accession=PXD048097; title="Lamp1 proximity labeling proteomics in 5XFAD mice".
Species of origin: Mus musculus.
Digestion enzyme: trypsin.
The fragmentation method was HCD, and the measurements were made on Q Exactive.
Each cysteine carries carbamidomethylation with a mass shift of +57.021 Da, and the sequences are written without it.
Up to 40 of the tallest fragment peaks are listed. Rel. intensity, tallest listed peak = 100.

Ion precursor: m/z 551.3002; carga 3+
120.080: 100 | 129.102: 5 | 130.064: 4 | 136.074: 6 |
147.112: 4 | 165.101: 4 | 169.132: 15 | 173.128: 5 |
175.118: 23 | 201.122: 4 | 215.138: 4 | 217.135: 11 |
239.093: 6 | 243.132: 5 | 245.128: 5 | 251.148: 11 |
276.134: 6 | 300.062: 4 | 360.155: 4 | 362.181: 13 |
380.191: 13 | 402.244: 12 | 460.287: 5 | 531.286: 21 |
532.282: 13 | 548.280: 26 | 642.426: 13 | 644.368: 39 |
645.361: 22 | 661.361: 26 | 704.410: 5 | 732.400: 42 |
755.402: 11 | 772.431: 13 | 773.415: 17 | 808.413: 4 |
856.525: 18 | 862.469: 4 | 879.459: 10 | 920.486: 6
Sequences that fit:
* HLEPALAFQLELNR isolated at M+1, 0.90
Modified residues: none
Order not shown by the fragments: H1-L2, P4-A5, L12-N13
Peak annotations:
120.080  immonium F
732.400  b7
644.368  y5
661.361  b6
548.280  b5
175.118  y1
531.286  y4
772.431  y6
362.181  b3-H2O
380.191  b3
402.244  y3
251.148  b2
755.402  y6-NH3
879.459  b8
276.134  int(FQ)
704.410  a7
243.132  int(LE)
215.138  int(LE-CO)